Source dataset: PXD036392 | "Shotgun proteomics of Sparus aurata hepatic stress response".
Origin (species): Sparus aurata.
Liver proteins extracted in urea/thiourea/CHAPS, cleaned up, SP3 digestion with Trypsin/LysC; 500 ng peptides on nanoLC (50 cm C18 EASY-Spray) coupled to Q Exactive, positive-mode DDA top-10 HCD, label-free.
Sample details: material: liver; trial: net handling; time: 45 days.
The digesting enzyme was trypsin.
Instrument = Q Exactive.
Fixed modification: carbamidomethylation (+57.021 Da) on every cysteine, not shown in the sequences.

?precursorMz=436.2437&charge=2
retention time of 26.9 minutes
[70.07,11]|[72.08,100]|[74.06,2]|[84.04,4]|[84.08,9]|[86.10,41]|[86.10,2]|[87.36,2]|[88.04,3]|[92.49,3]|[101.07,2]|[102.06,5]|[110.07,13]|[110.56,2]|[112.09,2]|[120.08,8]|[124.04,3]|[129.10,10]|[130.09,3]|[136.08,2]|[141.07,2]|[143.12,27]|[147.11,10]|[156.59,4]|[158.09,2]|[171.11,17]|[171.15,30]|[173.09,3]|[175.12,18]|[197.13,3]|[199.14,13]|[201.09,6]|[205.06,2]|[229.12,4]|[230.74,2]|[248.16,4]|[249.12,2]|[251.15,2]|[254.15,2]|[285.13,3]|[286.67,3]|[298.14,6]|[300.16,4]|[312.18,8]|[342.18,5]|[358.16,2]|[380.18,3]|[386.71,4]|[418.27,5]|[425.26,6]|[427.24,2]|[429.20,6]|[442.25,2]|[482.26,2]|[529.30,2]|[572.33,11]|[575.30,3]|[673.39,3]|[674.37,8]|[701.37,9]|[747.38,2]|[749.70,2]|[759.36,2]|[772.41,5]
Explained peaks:
y1 +R 175.12
y2 +H 312.18
y3 +I 425.26
y4 +F 572.33
y4 2+ 286.67
y5 +E 701.37
y6 +A 772.41
y6 2+ 386.71
b2 +VA 171.11
b3 +E 300.16
y1-NH3 158.09
y5-H2O 2+ 342.18
a2 143.12
parent-H2O 2+ 427.24
AE-CO internal 173.09
AE internal 201.09
IH internal 251.15
imm(V) 72.08
imm(E-H2O) 84.04
imm(L/I) 86.10
imm(E) 102.06
imm(H) 110.07
imm(R-NH3) 112.09
imm(F) 120.08
Interpretation: VAEFIHR
Match probability: 0.99
PTMs: none | Calculated monoisotopic mass: 870.4712 Da | Precursor error: +1.9 ppm | Share of listed intensity explained: 62% | Bond coverage: 6 of 6 | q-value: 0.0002 | Protein: Serine hydroxymethyltransferase (SHMT1, A0A671WIA5) | Species: Sparus aurata | Observed mass: 870.473 Da